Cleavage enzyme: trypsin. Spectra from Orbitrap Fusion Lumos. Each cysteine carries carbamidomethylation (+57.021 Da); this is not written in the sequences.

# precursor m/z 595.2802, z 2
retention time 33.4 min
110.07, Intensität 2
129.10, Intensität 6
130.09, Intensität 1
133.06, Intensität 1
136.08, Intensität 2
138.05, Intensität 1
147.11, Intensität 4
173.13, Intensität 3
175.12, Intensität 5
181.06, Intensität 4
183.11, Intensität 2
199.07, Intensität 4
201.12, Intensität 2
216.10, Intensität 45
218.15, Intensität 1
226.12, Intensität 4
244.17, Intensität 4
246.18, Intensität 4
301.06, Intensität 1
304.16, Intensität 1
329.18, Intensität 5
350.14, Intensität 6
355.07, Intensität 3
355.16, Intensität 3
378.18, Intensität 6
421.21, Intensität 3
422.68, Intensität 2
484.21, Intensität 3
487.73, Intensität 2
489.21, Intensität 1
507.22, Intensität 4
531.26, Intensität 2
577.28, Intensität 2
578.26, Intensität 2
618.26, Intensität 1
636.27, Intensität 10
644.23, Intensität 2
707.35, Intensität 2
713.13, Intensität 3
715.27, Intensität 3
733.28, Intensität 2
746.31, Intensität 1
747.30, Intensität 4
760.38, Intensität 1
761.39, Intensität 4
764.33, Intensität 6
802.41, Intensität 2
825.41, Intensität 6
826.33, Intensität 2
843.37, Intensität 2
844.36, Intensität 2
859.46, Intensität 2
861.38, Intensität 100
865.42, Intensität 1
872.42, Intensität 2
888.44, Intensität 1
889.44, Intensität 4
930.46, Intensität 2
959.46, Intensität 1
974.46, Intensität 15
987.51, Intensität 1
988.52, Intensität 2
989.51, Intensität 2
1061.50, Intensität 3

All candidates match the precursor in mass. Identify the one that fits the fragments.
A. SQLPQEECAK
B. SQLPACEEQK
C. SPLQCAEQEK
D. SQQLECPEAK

It's A: SQLPQEECAK.

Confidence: 0.99
Peak identities:
ion	m/z
y7	861.38
b2	216.10
y8	974.46
y5	636.27
y1-18	129.10
y3	378.18
b3	329.18
int(PQ)	226.12
y4	507.22
y6-17	747.30
b2-17	199.07
y1	147.11
int(PQEE)	484.21
int(PQE)	355.16
int(PQEECA)	715.27
int(PQEEC)	644.23
y7-18	843.37
y7-17^2+	422.68
y7-17	844.36
y2-17	201.12
y8^2+	487.73
y2	218.15
y4-18	489.21
y5-18	618.26
y1-17	130.09
y6-18	746.31